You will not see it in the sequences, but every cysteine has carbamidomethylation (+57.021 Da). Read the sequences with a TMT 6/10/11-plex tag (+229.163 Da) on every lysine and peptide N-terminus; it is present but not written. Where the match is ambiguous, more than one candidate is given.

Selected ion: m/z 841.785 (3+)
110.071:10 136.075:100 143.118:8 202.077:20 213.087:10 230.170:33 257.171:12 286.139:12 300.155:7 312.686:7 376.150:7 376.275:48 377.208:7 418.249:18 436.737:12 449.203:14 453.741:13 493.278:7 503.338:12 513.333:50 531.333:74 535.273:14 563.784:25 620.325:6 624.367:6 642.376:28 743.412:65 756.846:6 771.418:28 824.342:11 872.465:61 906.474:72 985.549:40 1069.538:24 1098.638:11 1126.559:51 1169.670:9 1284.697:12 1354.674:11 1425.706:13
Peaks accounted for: 376.275: y1, 513.333: y2, 257.171: y2++, 642.376: y3, 771.418: y4, 872.465: y5, 436.737: y5++, 985.549: y6, 493.278: y6++, 1098.638: y7, 1169.670: y8, 1284.697: y9, 418.249: b2, 531.333: b3, 743.412: b5, 906.474: b6, 1069.538: b7, 1126.559: b8, 1354.674: b10, 1425.706: b11, 624.367: y3-H2O, 312.686: y3-H2O++, 377.208: y4-H2O++, 503.338: a3, 213.087: int. PD, 286.139: int. GID, 300.155: int. IDA, 376.150: int. PDY, 449.203: int. YGID, 110.071: Imm-H, 136.075: Imm-Y, 230.170: intact tag
Proposed peptide: TSIPDYYGIDALLTEEHK (confidence 0.99)
Modified residues: only the fixed ones
Elemental formula: C109[13C]8H181N23[15N]2O36
Matched intensity: 89%
Backbone bonds with an ion: 15 of 17
Precursor neutral mass: 2522.333 Da
Residues whose order the peaks leave open: T1-S2, P4-D5

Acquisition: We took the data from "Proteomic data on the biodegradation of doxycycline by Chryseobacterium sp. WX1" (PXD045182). The biological source of the sample is Chryseobacterium sp. P567. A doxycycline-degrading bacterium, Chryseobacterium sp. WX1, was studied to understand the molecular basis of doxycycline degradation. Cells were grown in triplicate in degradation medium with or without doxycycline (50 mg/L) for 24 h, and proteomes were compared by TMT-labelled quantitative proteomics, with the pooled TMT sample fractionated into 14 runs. The protease here was trypsin. The instrument in this experiment was Orbitrap Exploris 480; ions were fragmented by HCD.